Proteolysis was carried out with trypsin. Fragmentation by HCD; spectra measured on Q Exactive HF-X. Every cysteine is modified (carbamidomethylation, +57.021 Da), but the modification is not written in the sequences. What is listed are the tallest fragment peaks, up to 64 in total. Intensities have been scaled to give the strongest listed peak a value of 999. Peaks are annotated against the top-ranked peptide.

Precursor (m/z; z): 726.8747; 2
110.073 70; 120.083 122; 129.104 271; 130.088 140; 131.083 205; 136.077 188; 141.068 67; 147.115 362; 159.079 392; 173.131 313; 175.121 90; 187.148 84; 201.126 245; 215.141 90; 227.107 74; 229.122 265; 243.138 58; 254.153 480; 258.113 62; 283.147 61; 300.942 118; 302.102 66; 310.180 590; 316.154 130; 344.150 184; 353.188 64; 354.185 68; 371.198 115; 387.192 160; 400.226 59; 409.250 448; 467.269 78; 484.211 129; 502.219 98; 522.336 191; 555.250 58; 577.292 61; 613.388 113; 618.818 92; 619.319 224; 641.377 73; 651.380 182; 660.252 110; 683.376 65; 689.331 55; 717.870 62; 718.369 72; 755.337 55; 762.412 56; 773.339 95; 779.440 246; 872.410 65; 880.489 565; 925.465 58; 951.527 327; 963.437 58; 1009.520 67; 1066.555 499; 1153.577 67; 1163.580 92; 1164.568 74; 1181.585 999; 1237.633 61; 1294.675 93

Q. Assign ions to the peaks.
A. 129.104 -> y1-H2O, 130.088 -> y1-NH3, 131.083 -> a2, 136.077 -> immonium Y, 141.068 -> b2-H2O, 147.115 -> y1, 159.079 -> b2, 173.131 -> int SI-CO, 201.126 -> int SI, 215.141 -> int EI-CO, 229.122 -> int ID, 243.138 -> int EI, 254.153 -> b3-H2O, 258.113 -> int QE, 302.102 -> int DDA, 310.180 -> y2, 316.154 -> int SID, 344.150 -> int IDD, 353.188 -> int QEI-H2O, 371.198 -> int QEI, 387.192 -> b4, 409.250 -> y3, 484.211 -> b5-H2O, 502.219 -> b5, 522.336 -> y4, 555.250 -> b6-H2O, 651.380 -> y5, 717.870 -> precursor-H2O++, 718.369 -> precursor-H2O++ M+1, 762.412 -> y6-NH3, 779.440 -> y6, 880.489 -> y7, 951.527 -> y8, 1066.555 -> y9, 1163.580 -> y10-H2O, 1181.585 -> y10, 1294.675 -> y11

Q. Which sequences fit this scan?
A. ASIDDATQEIVYK (prob. 0.99)

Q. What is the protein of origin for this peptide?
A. Dihydrolipoamide acetyltransferase component of pyruvate dehydrogenase complex (CKN69_11240, A0A7Z8G3R1, Carnobacterium divergens), residues 393 to 405; it is shared, with other genes numbering 2.

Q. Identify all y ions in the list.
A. y1, y2, y3, y4, y5, y6, y7, y8, y9, y10 and y11.

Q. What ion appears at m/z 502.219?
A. Ion b5 is the peak at m/z 502.219: the first 5 residues (ASIDD), charge 1+.

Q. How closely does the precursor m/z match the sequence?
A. Referenced to the computed m/z of 726.8645, the error is +14.1 ppm.